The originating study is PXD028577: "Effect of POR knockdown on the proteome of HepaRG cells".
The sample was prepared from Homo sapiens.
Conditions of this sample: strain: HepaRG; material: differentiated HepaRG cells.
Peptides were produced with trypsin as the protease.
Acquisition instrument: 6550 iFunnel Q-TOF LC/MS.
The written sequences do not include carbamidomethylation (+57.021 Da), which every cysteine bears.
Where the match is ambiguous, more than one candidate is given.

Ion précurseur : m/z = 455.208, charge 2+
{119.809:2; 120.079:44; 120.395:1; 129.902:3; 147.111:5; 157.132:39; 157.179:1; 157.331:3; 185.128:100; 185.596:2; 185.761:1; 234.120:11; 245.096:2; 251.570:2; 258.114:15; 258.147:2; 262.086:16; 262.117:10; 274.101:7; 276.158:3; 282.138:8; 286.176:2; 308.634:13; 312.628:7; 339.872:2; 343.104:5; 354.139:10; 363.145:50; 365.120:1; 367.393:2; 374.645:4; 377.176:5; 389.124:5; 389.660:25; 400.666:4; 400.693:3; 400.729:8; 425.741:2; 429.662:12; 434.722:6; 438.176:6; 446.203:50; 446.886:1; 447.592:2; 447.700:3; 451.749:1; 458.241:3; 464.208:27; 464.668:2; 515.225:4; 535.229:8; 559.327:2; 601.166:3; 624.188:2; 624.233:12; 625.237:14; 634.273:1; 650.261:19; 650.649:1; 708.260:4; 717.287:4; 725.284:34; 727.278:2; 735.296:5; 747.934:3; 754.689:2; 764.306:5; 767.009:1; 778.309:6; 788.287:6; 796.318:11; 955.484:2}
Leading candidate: LATCSSDR
Probability: 0.99
Alternatives: -
Calculated mass: 908.4022 Da; Matched intensity: 58%; Backbone bonds with an ion: 6 of 7; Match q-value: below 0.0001; From protein: Protein SEC13 homolog (SEC13, P55735); Species: Homo sapiens; Precursor neutral mass: 908.401 Da; Residues whose order the peaks leave open: S6-D7
Fragment matches: y3 (377.176); y4 (464.208); y5 (624.233); y6 (725.284); y6^2 (363.145); y7 (796.318); b2 (185.128); b3 (286.176); b4 (446.203); b7 (735.296); y6-17 (708.260); y6-18^2 (354.139); y7-18 (778.309); y7-18^2 (389.660); b5-18 (515.225); b7-18 (717.287); a2 (157.132); int. TC (262.086)